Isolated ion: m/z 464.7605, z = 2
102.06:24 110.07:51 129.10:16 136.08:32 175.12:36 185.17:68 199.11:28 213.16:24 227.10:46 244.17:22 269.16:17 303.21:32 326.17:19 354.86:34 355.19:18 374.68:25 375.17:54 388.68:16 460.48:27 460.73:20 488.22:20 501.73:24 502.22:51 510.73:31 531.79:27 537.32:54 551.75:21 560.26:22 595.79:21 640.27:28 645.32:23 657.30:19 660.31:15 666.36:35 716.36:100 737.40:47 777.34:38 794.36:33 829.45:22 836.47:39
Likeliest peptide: VLANADTPK
Assignment confidence: 0.99
Intensity explained: 22%
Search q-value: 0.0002
Source protein: Pyruvate, phosphate dikinase (DEACI_1288, A0A8S0X7P4)
Location: 532-540
Peak assignments:
102.06 24 ?
110.07 51 ?
129.10 16 y1-18
136.08 32 ?
175.12 36 ?
185.17 68 a2
199.11 28 ?
213.16 24 b2
227.10 46 ?
244.17 22 y2
269.16 17 ?
303.21 32 ?
326.17 19 ?
354.86 34 ?
355.19 18 ?
374.68 25 ?
375.17 54 ?
388.68 16 ?
460.48 27 ?
460.73 20 ?
488.22 20 ?
501.73 24 ?
502.22 51 ?
510.73 31 ?
531.79 27 ?
537.32 54 ?
551.75 21 ?
560.26 22 ?
595.79 21 ?
640.27 28 ?
645.32 23 y6
657.30 19 ?
660.31 15 ?
666.36 35 ?
716.36 100 y7
737.40 47 ?
777.34 38 ?
794.36 33 ?
829.45 22 y8
836.47 39 ?
Probably mixed in: QADREGHPEVAEAYKR/4 at m/z 464.73, with y1 175.12, y2 303.21, y4 537.32, b6 657.30, y5 666.36, y6 737.40, b7 794.36, y7 836.47

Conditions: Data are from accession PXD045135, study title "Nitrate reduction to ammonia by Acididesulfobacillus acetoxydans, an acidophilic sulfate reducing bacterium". The sample was sourced from Acididesulfobacillus acetoxydans. Experimental condition: strain: DSM 29876; material: cells; medium: anoxic basal medium with glycerol and yeast extract; time: mid-exponential phase; treatment: sulfate as electron acceptor (20 mM sulfate). Protease used: trypsin. These are HCD spectra acquired on Orbitrap Exploris 480.